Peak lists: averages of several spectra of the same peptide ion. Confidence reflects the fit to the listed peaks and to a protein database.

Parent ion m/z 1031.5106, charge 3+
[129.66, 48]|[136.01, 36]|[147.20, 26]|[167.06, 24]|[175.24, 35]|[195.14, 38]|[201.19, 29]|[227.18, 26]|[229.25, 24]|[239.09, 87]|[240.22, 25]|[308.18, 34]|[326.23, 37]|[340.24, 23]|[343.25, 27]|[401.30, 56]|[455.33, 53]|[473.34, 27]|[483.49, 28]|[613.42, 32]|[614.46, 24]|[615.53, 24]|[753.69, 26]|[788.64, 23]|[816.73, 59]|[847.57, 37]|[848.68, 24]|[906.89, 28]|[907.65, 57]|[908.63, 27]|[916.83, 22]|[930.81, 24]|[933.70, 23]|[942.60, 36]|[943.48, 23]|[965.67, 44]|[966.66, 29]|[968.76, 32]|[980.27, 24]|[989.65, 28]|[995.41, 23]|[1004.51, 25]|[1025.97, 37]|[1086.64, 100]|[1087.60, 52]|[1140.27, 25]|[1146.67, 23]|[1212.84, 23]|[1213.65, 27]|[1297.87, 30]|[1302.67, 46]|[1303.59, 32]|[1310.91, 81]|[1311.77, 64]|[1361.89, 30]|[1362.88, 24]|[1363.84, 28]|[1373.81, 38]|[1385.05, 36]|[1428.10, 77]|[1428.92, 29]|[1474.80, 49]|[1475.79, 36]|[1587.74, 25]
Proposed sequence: THSFPVLSDSSPLHLTASEPAALTAEEER (confidence 90%)
PTMs: none
Stretches of unproven order: T1-H2, P5-V6, L7-P12, L13-H14, S18-E19, L23-E28
Labelled peaks: {"175.24": "y1", "239.09": "b2", "308.18": "b3-H2O", "326.23": "b3", "455.33": "b4-H2O", "473.34": "b4", "613.42": "y17^3", "753.69": "b14^2", "847.57": "y7", "848.68": "y7+i", "930.81": "b27^3 or b18-H2O^2", "989.65": "y9", "1025.97": "precursor-H2O^3", "1086.64": "y10", "1087.60": "y10+i", "1212.84": "y23^2", "1302.67": "y12", "1303.59": "y12+i", "1310.91": "y25^2", "1373.81": "y13", "1428.10": "y27^2", "1474.80": "y14", "1475.79": "y14+i", "1587.74": "y15"}

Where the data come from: The sample was sourced from Zea mays. Fragmentation | HCD. Fragments were measured at unit resolution, so match them within 0.5 m/z.